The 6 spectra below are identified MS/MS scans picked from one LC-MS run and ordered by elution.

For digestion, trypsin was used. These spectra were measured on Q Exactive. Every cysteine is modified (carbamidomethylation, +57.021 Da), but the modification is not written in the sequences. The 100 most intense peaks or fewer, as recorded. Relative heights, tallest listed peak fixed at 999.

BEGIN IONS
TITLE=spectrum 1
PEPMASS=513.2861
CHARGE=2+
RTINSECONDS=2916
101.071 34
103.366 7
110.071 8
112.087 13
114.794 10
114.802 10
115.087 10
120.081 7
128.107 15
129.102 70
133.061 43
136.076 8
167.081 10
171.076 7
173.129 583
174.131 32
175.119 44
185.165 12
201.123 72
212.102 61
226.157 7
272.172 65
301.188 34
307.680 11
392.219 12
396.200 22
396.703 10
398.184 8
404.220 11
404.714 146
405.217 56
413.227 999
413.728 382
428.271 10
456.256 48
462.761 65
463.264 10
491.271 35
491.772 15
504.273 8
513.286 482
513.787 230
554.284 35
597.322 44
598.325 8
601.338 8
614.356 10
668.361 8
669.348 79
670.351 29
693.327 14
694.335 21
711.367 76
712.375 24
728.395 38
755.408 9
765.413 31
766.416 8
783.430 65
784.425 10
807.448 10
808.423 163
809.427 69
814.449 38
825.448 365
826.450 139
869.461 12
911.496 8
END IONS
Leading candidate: TVPNWRPR (99%)
What each peak is:
  112.087 imm(R-NH3)
  173.129 a2
  174.131 a2 13C
  175.119 y1
  201.123 b2
  212.102 int(PN)
  272.172 y2
  307.680 y4++
  398.184 int(PNW)
  404.714 y6-NH3++
  405.217 y6-NH3++ 13C
  413.227 y6++
  413.728 y6++ 13C
  428.271 y3
  462.761 y7++
  463.264 y7++ 13C
  513.286 p++
  513.787 p++ 13C
  554.284 int(PNWR)
  597.322 y4-NH3
  598.325 y4-NH3 13C
  614.356 y4
  711.367 y5-NH3
  712.375 y5-NH3 13C
  728.395 y5
  808.423 y6-NH3
  809.427 y6-NH3 13C
  825.448 y6
  826.450 y6 13C

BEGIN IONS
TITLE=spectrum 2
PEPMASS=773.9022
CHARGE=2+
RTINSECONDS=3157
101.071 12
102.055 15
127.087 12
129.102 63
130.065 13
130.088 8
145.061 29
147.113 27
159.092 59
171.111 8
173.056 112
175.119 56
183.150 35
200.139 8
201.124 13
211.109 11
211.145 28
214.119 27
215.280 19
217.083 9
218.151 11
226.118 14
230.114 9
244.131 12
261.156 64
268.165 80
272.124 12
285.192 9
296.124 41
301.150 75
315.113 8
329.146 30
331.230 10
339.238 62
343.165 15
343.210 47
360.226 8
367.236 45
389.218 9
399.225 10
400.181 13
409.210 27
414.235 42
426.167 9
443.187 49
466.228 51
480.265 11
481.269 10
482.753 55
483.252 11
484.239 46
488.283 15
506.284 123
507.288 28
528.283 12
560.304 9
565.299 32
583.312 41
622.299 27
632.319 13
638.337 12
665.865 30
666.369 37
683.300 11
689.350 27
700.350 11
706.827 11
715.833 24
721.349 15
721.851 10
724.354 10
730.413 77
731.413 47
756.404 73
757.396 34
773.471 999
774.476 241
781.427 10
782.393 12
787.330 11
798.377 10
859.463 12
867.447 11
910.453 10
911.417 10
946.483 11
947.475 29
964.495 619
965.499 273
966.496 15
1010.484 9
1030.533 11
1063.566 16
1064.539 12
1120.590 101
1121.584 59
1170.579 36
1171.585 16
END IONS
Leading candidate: ESPLGVPTQSAHPAR (99%)
What each peak is:
  101.071 imm(Q)
  102.055 a1
  171.111 int(LG)
  175.119 y1
  183.150 int(PL-CO)
  211.145 int(PL)
  217.083 b2
  230.114 int(TQ)
  268.165 int(PLG)
  296.124 b3-H2O
  343.210 y3
  367.236 int(PLGV)
  409.210 b4-H2O
  466.228 b5-H2O
  480.265 y4
  482.753 y9++
  483.252 y9++ 13C
  484.239 b5
  565.299 b6-H2O
  583.312 b6
  622.299 int(PTQSAH)
  638.337 y6
  665.865 y13++
  666.369 y13++ 13C
  867.447 y8
  946.483 y9-H2O
  947.475 y9-NH3
  964.495 y9
  965.499 y9 13C
  966.496 y9 13C2
  1063.566 y10
  1120.590 y11
  1121.584 y11 13C

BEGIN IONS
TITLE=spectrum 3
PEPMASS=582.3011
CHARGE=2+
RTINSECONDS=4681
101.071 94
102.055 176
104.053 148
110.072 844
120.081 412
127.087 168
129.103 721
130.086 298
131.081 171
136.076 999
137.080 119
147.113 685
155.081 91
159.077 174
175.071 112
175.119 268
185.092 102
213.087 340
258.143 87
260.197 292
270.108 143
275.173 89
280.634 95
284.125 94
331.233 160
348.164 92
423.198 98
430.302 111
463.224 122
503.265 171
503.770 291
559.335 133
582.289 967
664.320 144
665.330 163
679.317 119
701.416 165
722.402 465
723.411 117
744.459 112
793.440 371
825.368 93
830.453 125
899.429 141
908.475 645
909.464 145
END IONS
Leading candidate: TGPDAYEVALK (99%)
What each peak is:
  102.055 imm(E)
  127.087 int(GP-CO)
  129.103 y1-H2O
  130.086 y1-NH3
  131.081 a2
  136.076 imm(Y)
  137.080 imm(Y) 13C
  147.113 y1
  155.081 int(GP)
  159.077 b2
  185.092 int(PD-CO)
  213.087 int(PD)
  260.197 y2
  270.108 int(GPD)
  284.125 int(PDA)
  331.233 y3
  430.302 y4
  503.265 y9++
  559.335 y5
  722.402 y6
  723.411 y6 13C
  793.440 y7
  908.475 y8

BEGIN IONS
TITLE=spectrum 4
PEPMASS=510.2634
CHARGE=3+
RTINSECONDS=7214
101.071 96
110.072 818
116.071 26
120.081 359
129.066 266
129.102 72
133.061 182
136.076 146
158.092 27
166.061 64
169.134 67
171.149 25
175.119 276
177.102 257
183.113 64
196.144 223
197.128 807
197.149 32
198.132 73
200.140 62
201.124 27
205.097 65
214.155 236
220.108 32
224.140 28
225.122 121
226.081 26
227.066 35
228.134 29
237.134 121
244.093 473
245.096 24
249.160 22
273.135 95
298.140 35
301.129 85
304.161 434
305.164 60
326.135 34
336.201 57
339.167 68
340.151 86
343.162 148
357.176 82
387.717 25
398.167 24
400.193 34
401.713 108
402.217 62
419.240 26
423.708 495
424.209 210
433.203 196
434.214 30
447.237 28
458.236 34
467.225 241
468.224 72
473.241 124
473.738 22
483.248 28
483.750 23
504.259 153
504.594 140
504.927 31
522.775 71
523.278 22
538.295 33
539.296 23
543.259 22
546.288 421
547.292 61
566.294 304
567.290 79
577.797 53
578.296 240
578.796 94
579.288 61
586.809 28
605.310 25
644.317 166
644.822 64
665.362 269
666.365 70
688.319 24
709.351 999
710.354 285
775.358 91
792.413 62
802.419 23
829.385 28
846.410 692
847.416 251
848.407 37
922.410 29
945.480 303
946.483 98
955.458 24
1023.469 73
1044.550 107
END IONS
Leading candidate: QIDQVVHYLEER (99%)
What each peak is:
  101.071 a1
  110.072 imm(H)
  136.076 imm(Y)
  158.092 y1-NH3
  175.119 y1
  200.140 int(QV-CO)
  214.155 a2
  224.140 b2-H2O
  225.122 b2-NH3
  228.134 int(QV)
  237.134 int(VH)
  244.093 int(DQ)
  245.096 int(DQ) 13C
  273.135 int(HY-CO)
  301.129 int(HY)
  304.161 y2
  305.164 y2 13C
  336.201 int(VVH)
  339.167 b3-H2O
  340.151 b3-NH3
  343.162 int(DQV)
  357.176 b3
  401.713 b7-H2O++
  402.217 b7-H2O++ 13C
  423.708 y6++
  424.209 y6++ 13C
  433.203 y3
  467.225 b4-H2O
  473.241 y7++
  473.738 y7++ 13C
  483.248 b8-H2O++
  483.750 b8-H2O++ 13C
  504.259 p-H2O+++
  504.594 p-H2O+++ 13C
  504.927 p-H2O+++ 13C2
  522.775 y8++
  523.278 y8++ 13C
  543.259 int(HYLE)
  546.288 y4
  547.292 y4 13C
  566.294 b5-H2O
  577.797 y9-H2O++
  578.296 y9-NH3++
  578.796 y9-NH3++ 13C
  586.809 y9++
  644.317 y10++
  644.822 y10++ 13C
  665.362 b6-H2O
  666.365 b6-H2O 13C
  709.351 y5
  710.354 y5 13C
  802.419 b7-H2O
  829.385 y6-NH3
  846.410 y6
  847.416 y6 13C
  945.480 y7
  946.483 y7 13C
  1044.550 y8

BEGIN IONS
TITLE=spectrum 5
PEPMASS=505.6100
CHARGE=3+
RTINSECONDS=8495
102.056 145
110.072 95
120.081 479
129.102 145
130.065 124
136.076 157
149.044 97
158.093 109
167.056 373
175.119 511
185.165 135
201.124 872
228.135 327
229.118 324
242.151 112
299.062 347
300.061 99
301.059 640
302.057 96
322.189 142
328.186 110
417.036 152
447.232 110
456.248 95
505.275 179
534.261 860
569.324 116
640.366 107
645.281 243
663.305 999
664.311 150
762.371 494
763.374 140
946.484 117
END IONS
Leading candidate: DLVQIALVESNSAR (99%)
What each peak is:
  102.056 imm(E)
  158.093 y1-NH3
  175.119 y1
  201.124 a2
  228.135 int(VQ)
  229.118 b2
  242.151 int(QI)
  328.186 b3
  447.232 y4
  456.248 b4
  534.261 y5
  569.324 b5
  640.366 b6
  663.305 y6
  664.311 y6 13C
  762.371 y7
  763.374 y7 13C
  946.484 y9

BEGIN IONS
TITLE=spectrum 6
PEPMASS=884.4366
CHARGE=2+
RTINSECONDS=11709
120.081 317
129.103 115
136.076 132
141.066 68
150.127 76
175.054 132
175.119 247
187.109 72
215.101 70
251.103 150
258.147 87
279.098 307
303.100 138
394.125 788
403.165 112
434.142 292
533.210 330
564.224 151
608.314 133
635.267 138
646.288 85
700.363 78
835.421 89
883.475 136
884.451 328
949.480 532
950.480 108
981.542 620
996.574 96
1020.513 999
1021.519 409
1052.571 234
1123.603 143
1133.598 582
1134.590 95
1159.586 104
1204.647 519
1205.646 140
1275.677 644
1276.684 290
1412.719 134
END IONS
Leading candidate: DYDVAALANNLSQAFR (99%)
What each peak is:
  120.081 imm(F)
  136.076 imm(Y)
  175.119 y1
  187.109 int(DV-CO)
  215.101 int(DV)
  251.103 a2
  279.098 b2
  394.125 b3
  564.224 b5
  608.314 y5
  635.267 b6
  949.480 y8
  950.480 y8 13C
  1020.513 y9
  1021.519 y9 13C
  1133.598 y10
  1204.647 y11
  1205.646 y11 13C
  1275.677 y12
  1276.684 y12 13C